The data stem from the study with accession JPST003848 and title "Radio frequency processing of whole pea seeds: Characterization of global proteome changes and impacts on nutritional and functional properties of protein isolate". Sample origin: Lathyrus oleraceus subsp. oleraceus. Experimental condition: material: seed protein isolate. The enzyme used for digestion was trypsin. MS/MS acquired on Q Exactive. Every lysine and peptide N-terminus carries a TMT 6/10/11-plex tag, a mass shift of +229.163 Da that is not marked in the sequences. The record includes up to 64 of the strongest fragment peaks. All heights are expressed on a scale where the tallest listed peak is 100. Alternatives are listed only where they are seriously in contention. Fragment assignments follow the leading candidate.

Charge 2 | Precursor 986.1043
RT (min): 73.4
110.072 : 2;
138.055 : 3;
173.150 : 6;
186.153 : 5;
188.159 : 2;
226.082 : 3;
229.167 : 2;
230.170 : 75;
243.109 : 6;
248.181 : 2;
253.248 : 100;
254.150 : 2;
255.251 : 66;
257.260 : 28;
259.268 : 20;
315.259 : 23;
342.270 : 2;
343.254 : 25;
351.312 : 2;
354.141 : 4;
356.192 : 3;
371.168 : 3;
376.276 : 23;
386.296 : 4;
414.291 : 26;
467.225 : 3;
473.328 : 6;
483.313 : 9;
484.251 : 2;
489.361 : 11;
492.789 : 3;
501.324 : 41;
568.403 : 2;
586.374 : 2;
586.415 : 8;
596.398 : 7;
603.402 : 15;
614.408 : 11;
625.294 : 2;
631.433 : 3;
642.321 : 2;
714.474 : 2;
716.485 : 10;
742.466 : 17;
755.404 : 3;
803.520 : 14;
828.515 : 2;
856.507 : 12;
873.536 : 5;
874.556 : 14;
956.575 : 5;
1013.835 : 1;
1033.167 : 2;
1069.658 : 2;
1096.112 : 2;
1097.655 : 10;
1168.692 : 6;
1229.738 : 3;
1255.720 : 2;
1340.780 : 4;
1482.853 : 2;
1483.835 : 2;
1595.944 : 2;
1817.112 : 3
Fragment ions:
376.276 → y1 +K
489.361 → y2 +L
603.402 → y3 +N
716.485 → y4 +L
803.520 → y5 +S
874.556 → y6 +A
1229.738 → y9 +NQL
343.254 → b1 +I
414.291 → b2 +A
501.324 → b3 +S
614.408 → b4 +I
742.466 → b5 +Q
856.507 → b6 +N
1097.655 → b8 +QL
1168.692 → b9 +A
1255.720 → b10 +S
1482.853 → b12 +LN
1595.944 → b13 +L
586.374 → y3-NH3
1340.780 → y10-NH3
483.313 → b3-H2O
596.398 → b4-H2O
315.259 → a1
386.296 → a2
473.328 → a3
586.415 → a4
714.474 → a5
828.515 → a6
1069.658 → a8
243.109 → internal QN
356.192 → internal IQN
371.168 → internal QNQ
484.251 → internal IQNQ
230.170 → intact tag
Peptide candidates: {"IASIQNQLASLNLK": "very high"}
Elemental formula: C82[13C]8H157N21[15N]2O25 | Theoretical neutral mass: 1970.1930 Da | Observed mass: 1970.194 Da | Order not shown by the fragments: Q7-L8